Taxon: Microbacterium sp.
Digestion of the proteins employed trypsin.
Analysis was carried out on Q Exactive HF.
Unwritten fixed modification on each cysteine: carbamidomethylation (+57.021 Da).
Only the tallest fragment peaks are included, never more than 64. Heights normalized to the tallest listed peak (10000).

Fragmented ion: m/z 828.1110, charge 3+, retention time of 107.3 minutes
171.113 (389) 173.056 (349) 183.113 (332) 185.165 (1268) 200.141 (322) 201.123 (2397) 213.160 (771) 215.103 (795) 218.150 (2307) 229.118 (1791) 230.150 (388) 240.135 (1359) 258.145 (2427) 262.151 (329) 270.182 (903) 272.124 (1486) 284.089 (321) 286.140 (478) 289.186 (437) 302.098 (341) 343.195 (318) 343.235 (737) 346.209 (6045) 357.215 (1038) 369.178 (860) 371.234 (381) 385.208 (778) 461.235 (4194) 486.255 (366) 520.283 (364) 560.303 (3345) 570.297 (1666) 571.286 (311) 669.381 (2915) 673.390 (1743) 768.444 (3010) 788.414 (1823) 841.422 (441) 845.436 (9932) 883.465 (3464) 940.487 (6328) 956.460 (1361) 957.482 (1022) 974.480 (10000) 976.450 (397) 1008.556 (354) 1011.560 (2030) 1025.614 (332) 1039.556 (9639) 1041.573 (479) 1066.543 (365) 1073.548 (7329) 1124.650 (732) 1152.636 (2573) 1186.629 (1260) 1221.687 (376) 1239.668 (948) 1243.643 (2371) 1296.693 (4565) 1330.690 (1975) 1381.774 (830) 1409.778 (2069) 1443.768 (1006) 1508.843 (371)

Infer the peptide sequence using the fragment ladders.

The precursor appears at m/z 828.1110 with charge 3+; its neutral mass is 2481.311 Da.

y series, C-terminal end first, starting from the mass of water plus a proton (19.018):
y2 218.150: +199.132 = a gap that could be A + K
y3 289.186: +71.036 = A
y4 346.209: +57.023 = G
y5 461.235: +115.026 = D
y6 560.303: +99.068 = V
y7 673.390: +113.087 = L/I
y8 788.414: +115.024 = D
y9 845.436: +57.022 = G
y10 974.480: +129.044 = E
y11 1073.548: +99.068 = V
y12 1186.629: +113.081 = L/I
y13 1243.643: +57.014 = G
y14 1330.690: +87.047 = S
y15 1443.768: +113.078 = L/I
How far from the last y ion to MH+? 1038.55 = a gap, left open

b series, read from the N-terminus, starting from a proton (1.007):
b? 570.297: +569.290 = a gap, left open
b? 768.444: +198.147 = maybe V + V
b? 883.465: +115.021 = D
b? 940.487: +57.022 = G
b? 1039.556: +99.069 = V
b? 1152.636: +113.080 = L/I
b? 1239.668: +87.032 = S
b? 1296.693: +57.025 = G
b? 1409.778: +113.085 = L/I
b? 1508.843: +99.065 = V

Together the steps give <569.290><198.147>DGVLSGLVEGDLVDGA<199.132>, with each open stretch written as its mass. L = Leu or Ile.

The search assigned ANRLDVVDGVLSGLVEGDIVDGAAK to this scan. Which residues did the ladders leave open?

The gap of 569.290 is ANRLD, calculated 569.292.
The gap of 198.147 is VV, calculated 198.137.
The gap of 199.132 is AK, calculated 199.132.
Its calculated mass is 2481.307 Da, and the precursor gives 2481.311.

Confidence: near certain, 99%
Marked peaks: 171.113 = internal-GL, 173.056 = internal-DG, 185.165 = internal-VL-CO, 200.141 = y2-H2O, 201.123 = y2-NH3, 213.160 = internal-VL, 215.103 = internal-DV, 218.150 = y2, 229.118 = internal-LD, 240.135 = internal-LSG-H2O, 258.145 = internal-LSG, 270.182 = internal-GVL, 272.124 = internal-VDG, 284.089 = internal-EGD-H2O, 286.140 = internal-VEG, 289.186 = y3, 302.098 = internal-EGD, 346.209 = y4, 357.215 = internal-GVLS, 385.208 = internal-DGVL, 461.235 = y5, 520.283 = b10^2+, 560.303 = y6, 570.297 = b5, 673.390 = y7, 768.444 = b7, 788.414 = y8, 845.436 = y9, 883.465 = b8, 940.487 = b9, 956.460 = y10-H2O, 974.480 = y10, 1011.560 = b20^2+, 1039.556 = b10, 1073.548 = y11, 1124.650 = a11, 1152.636 = b11, 1186.629 = y12, 1239.668 = b12, 1243.643 = y13, 1296.693 = b13, 1330.690 = y14, 1381.774 = a14, 1409.778 = b14, 1443.768 = y15, 1508.843 = b15